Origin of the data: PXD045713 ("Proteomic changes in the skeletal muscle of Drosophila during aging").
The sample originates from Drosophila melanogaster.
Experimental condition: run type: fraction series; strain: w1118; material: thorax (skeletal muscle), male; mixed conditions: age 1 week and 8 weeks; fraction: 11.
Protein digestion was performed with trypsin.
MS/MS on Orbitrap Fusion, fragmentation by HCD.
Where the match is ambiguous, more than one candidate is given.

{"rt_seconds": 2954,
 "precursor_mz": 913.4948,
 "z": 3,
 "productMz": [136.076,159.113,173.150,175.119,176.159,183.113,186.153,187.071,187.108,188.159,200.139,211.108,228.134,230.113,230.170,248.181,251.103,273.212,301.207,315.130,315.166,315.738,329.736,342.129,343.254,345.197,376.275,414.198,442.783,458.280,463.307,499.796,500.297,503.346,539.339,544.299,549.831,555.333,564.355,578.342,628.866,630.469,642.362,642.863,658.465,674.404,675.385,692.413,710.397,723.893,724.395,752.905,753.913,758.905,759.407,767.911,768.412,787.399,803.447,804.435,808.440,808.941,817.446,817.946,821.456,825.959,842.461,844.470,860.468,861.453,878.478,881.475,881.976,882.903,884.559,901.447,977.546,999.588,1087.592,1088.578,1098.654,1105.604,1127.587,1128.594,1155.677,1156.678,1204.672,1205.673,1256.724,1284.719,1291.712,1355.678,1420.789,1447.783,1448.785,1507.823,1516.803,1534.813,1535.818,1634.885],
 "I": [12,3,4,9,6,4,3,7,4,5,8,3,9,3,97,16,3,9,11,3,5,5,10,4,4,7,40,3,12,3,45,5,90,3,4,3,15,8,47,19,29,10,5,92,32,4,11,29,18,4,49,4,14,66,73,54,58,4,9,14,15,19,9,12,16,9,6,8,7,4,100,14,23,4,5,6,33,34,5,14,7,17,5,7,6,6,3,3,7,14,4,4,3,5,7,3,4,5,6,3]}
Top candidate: [TMT6plex]-AK[TMT6plex]PEDVGEYSVQVGEQTSK[TMT6plex] - near certain
Mods: a TMT 6/10/11-plex tag on the N-terminus, a TMT 6/10/11-plex tag on K2 and a TMT 6/10/11-plex tag on K19
Chemical formula: C111[13C]12H199N26[15N]3O40
Mass error: -4.3 ppm
Backbone bonds with an ion: 17 of 18
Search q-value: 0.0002
Protein: Titin (sls, Q9I7U4)
Position in protein: 17158-17176
Protein's organism: Drosophila melanogaster
Measured neutral mass: 2737.463 Da
Order not fixed by the main ion series: P3-E4
Annotation: 136.076 (immonium Y), 159.113 (internal SV-CO), 187.071 (internal GE), 187.108 (internal SV), 200.139 (internal VQ-CO), 228.134 (internal VQ), 230.113 (internal QT), 230.170 (whole tag), 251.103 (internal YS), 273.212 (a1), 301.207 (b1), 315.130 (internal GEQ), 315.166 (internal SVQ), 329.736 (b2²⁺), 342.129 (internal PED), 376.275 (y1), 414.198 (internal QVGE), 442.783 (b4²⁺), 463.307 (y2), 500.297 (b5²⁺), 544.299 (y8-H2O²⁺), 549.831 (b6²⁺), 564.355 (y3), 578.342 (b7²⁺), 630.469 (a2), 642.863 (b8²⁺), 658.465 (b2), 674.404 (y4-H2O), 675.385 (y4-NH3), 692.413 (y4), 724.395 (b9²⁺), 758.905 (b10-H2O²⁺), 759.407 (b10-H2O²⁺ M+1), 767.911 (b10²⁺), 768.412 (b10²⁺ M+1), 803.447 (y5-H2O), 804.435 (y5-NH3), 808.440 (b11-H2O²⁺), 808.941 (b11-H2O²⁺ M+1), 817.446 (b11²⁺), 817.946 (b11²⁺ M+1), 821.456 (y5), 860.468 (y6-H2O), 861.453 (y6-NH3), 878.478 (y6), 881.475 (b12²⁺), 881.976 (b12²⁺ M+1), 884.559 (b4), 977.546 (y7), 999.588 (b5), 1087.592 (y8-H2O), 1088.578 (y8-NH3), 1098.654 (b6), 1105.604 (y8), 1155.677 (b7), 1156.678 (b7 M+1), 1204.672 (y9), 1205.673 (y9 M+1), 1256.724 (a8), 1284.719 (b8), 1291.712 (y10), 1447.783 (b9), 1448.785 (b9 M+1), 1516.803 (b10-H2O), 1534.813 (b10), 1535.818 (b10 M+1)